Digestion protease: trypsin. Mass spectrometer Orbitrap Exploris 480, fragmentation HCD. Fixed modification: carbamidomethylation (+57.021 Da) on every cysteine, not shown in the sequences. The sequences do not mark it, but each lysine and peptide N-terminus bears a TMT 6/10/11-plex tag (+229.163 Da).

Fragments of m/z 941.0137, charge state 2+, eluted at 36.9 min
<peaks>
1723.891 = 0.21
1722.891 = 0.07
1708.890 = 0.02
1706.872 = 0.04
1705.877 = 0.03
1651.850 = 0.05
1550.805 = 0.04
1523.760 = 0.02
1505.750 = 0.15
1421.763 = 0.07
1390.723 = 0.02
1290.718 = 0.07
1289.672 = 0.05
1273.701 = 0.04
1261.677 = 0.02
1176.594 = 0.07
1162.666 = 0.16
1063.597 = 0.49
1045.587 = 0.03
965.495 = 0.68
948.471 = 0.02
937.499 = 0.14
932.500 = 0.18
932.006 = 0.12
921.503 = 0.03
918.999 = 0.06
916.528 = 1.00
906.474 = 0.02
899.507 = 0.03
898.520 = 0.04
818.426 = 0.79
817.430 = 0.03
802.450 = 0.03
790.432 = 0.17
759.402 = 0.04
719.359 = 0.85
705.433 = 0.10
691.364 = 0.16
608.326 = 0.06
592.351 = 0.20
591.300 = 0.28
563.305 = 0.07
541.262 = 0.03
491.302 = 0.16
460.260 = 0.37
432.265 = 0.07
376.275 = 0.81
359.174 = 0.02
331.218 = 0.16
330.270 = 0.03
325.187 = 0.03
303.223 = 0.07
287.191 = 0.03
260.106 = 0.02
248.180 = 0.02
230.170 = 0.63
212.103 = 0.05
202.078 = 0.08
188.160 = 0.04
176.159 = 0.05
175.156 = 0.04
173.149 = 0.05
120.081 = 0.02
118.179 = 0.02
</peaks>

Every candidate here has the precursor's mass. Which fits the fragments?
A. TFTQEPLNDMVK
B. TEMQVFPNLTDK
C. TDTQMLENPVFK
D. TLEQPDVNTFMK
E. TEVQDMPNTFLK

Answer B: TEMQVFPNLTDK.

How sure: 99%
What each peak is:
ion	m/z
immonium F	120.081
internal PN	212.103
cleaved tag	230.170
internal MQ	260.106
a1	303.223
internal PNL	325.187
b1	331.218
internal MQV	359.174
y1	376.275
a2	432.265
b2	460.260
y2	491.302
internal PNLTD	541.262
a3	563.305
b3	591.300
y3	592.351
a4	691.364
y4	705.433
b4	719.359
a5	790.432
y5-NH3	802.450
b5	818.426
y6-H2O	898.520
y6-NH3	899.507
y6	916.528
p-H2O 2+	932.006
p-NH3 2+	932.500
a6	937.499
b6-NH3	948.471
b6	965.495
y7-H2O	1045.587
y7	1063.597
y8	1162.666
b8	1176.594
a9	1261.677
y9-NH3	1273.701
b9	1289.672
y9	1290.718
b10	1390.723
y10	1421.763
b11	1505.750
y11	1550.805